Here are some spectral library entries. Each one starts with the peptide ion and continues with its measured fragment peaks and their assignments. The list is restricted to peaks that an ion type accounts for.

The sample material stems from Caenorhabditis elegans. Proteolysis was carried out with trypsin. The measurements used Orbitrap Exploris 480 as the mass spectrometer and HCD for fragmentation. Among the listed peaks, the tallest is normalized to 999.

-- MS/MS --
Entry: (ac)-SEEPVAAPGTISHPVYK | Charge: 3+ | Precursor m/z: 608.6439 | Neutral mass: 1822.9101
# Ion m/z  int  label
129.102  143  y1-H2O
130.049  510  b1
136.075  59  Imm-Y
147.112  88  y1
169.133  680  int. PV-CO
197.128  426  int. PV
201.123  78  int. IS
241.081  999  b2-H2O
259.091  512  b2
268.164  591  int. PVA
310.175  107  y2
339.201  419  int. PVAA
370.125  64  b3-H2O
388.131  99  b3
479.598  158  y14^3
506.294  254  y4
540.791  123  y10-H2O^2
549.798  716  y10^2
585.315  141  y11^2
593.301  107  int. PGTISH
620.833  131  y12^2
718.895  176  y14^2
719.401  191  y14^2 iso1
730.386  150  y6
1001.547  126  y9
1080.582  71  y10-H2O
1098.588  989  y10
1169.619  127  y11
1240.661  221  y12
Confidence: 0.99

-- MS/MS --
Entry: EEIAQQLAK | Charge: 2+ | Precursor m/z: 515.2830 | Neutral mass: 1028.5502
# Ion m/z  int  label
129.102  143  y1-H2O
130.086  102  y1-NH3
147.112  245  y1
157.133  113  int. IA-CO
185.128  117  int. IA
200.102  97  int. AQ
201.123  151  y2-NH3
218.149  207  y2
231.096  387  a2
241.081  248  b2-H2O
257.122  55  int. QQ
259.091  353  b2
313.185  79  int. IAQ
328.159  139  int. AQQ
331.232  94  y3
354.163  230  b3-H2O
425.200  84  b4-H2O
441.241  76  int. IAQQ
442.261  99  y4-NH3
459.290  142  y4
570.324  177  y5-NH3
587.348  323  y5
641.361  114  y6-NH3
658.384  999  y6
771.470  420  y7
Confidence: 0.99

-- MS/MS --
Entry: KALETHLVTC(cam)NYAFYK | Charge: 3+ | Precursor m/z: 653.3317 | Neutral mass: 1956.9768
# Ion m/z  int  label
120.080  305  Imm-F
129.102  999  y1-H2O
130.086  237  y1-NH3
136.075  416  Imm-Y
147.112  366  y1
310.174  298  y2
340.689  416  b6^2
388.717  130  b7-NH3^2
397.231  323  b7^2
457.245  162  y3
528.281  121  y4
634.320  154  b11^2
647.656  127  prec-NH3^3
680.367  454  b6
751.372  116  b13^2
751.868  140  b13^2 iso1
915.443  353  y15^2
965.417  143  y7
1066.467  470  y8
1165.522  391  y9
Confidence: 0.99